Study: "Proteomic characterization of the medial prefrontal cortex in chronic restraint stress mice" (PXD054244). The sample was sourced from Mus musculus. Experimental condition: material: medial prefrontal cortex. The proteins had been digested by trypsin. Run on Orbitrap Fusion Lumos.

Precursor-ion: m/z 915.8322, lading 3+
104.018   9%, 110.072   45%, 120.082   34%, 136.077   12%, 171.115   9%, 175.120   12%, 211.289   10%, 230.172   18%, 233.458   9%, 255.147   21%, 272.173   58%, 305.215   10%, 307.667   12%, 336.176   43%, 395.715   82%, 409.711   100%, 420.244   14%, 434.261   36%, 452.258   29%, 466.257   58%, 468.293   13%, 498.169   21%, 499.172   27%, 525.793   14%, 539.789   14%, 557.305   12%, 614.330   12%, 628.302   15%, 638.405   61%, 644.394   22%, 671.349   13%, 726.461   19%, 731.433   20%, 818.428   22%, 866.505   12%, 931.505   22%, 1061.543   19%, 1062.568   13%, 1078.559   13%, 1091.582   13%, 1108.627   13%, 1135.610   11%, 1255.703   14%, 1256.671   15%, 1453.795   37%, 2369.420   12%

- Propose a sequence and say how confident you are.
  [+304.2071]-DHGGFLFITPTFQNLDGLPVPR (0.99)

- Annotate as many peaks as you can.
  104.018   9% ?, 110.072   45% imm H, 120.082   34% imm F, 136.077   12% ?, 171.115   9% int(GL), 175.120   12% y1, 211.289   10% ?, 230.172   18% ?, 233.458   9% ?, 255.147   21% y2-NH3, 272.173   58% y2, 305.215   10% tag ion, 307.667   12% b3++, 336.176   43% b4++, 395.715   82% ?, 409.711   100% b5++, 420.244   14% b1, 434.261   36% ?, 452.258   29% ?, 466.257   58% b6++, 468.293   13% y4, 498.169   21% ?, 499.172   27% ?, 525.793   14% ?, 539.789   14% b7++, 557.305   12% b2, 614.330   12% b3, 628.302   15% ?, 638.405   61% y6, 644.394   22% ?, 671.349   13% b4, 726.461   19% ?, 731.433   20% ?, 818.428   22% b5, 866.505   12% y8, 931.505   22% b6, 1061.543   19% ?, 1062.568   13% ?, 1078.559   13% b7, 1091.582   13% y10-NH3, 1108.627   13% y10, 1135.610   11% ?, 1255.703   14% y11, 1256.671   15% ?, 1453.795   37% y13, 2369.420   12% ?

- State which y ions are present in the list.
  y1, y2, y4, y6, y8, y10, y11 and y13.